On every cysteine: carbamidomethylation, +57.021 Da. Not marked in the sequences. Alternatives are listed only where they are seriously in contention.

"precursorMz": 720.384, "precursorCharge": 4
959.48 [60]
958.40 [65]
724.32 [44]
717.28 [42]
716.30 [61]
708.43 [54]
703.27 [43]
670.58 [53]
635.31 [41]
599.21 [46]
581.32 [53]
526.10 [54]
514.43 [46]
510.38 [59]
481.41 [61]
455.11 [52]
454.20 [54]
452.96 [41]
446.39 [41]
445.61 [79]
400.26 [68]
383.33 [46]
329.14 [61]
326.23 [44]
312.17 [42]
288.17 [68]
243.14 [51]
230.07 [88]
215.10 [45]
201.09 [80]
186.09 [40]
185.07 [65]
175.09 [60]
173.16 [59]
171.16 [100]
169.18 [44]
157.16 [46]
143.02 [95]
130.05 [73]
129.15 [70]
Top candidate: AEGKNTDIEIVAVNDLTDNATLAHLLK
Assignment confidence: strong
Modifications: none
Molecular formula: C124H208N34O44
Explained intensity: 20%
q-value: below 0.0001
Measured neutral mass: 2877.507 Da
Stretches of unproven order: A1-E2, G3-D7, I8-E9, I10-L22, H24-K27
Fragment ions:
959.48 [60] none
958.40 [65] b9
724.32 [44] none
717.28 [42] none
716.30 [61] b7
708.43 [54] none
703.27 [43] none
670.58 [53] none
635.31 [41] none
599.21 [46] none
581.32 [53] y5
526.10 [54] none
514.43 [46] none
510.38 [59] y4
481.41 [61] none
455.11 [52] none
454.20 [54] none
452.96 [41] none
446.39 [41] none
445.61 [79] none
400.26 [68] none
383.33 [46] none
329.14 [61] none
326.23 [44] none
312.17 [42] none
288.17 [68] none
243.14 [51] none
230.07 [88] a3
215.10 [45] none
201.09 [80] b2
186.09 [40] none
185.07 [65] none
175.09 [60] none
173.16 [59] a2
171.16 [100] none
169.18 [44] none
157.16 [46] none
143.02 [95] none
130.05 [73] none
129.15 [70] none

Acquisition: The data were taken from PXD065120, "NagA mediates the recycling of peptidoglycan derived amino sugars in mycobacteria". Material from Mycolicibacterium smegmatis was analysed. The sample: material: whole cells; medium: Middlebrook 7H9; time: mid-exponential phase (OD600 0.8); genotype: nagA deletion mutant. Proteolytic enzyme: trypsin. Spectrometer: Orbitrap Fusion. Fragments were measured at unit resolution, so match them within 0.5 m/z.